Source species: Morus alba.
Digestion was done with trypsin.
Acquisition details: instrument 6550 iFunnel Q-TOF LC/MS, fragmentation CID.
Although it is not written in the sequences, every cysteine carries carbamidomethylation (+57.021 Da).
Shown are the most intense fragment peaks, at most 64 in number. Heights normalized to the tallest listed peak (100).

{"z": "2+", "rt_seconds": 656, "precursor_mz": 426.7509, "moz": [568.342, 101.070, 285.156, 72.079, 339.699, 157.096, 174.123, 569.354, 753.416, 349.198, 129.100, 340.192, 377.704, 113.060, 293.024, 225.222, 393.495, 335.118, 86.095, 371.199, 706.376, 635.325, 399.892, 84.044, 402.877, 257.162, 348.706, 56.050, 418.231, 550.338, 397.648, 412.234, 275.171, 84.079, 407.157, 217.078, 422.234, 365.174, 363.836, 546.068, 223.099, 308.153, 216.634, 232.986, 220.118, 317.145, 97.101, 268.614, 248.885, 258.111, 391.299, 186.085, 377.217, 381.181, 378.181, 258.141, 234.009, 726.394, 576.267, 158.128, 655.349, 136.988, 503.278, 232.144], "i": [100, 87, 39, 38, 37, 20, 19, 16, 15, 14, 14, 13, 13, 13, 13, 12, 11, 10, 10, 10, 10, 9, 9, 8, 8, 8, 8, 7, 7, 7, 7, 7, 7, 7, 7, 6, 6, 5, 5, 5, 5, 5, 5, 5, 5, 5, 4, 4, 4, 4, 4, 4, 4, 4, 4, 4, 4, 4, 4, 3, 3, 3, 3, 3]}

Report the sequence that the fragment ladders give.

The precursor, m/z 426.7509 with charge state 2+, has neutral mass 851.487 Da.

y ladder, starting at 19.018 for water plus a proton, read from the C-terminus:
y2 275.171: +256.153 = maybe K + Q; order not shown
y? 568.342: +293.171 = maybe H + R; order not shown
y? 753.416: +185.074 = maybe A + N, or G + Q; order not shown
Last y ion to MH+: 99.08 = V

b ions in order from the N-terminus, measured from a proton (1.007):
b? 157.096: +156.089 = maybe R, or G + V; order not shown
b? 285.156: +128.060 = Q
b? 706.376: +421.220 = a stretch that the mass alone does not identify
From: last b ion; to: whole peptide (MH+ - H2O); difference: 128.11 = K

The complement of y 753.416 lies 57.01 from b 157.096: G
The complement of y 275.171 lies 128.05 from b 706.376: Q

Putting the steps together: VGQ<293.171>QK. This is not a full sequence.

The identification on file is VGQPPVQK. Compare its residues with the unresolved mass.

PPV accounts for the 293.171 gap (calc. 293.174).
Calculated mass 851.487 Da; observed 851.487 Da.

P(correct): 0.95
Identified fragments:
72.079  V immonium
84.044  Q-NH3 immonium
84.079  K-NH3 immonium
101.070  Q immonium
129.100  a2
157.096  b2
257.162  a3
258.141  y2-NH3
275.171  y2
285.156  b3
340.192  y6-NH3++
348.706  y6++
377.217  y7++
418.231  precursor-NH3++
568.342  y5
706.376  b7
753.416  y7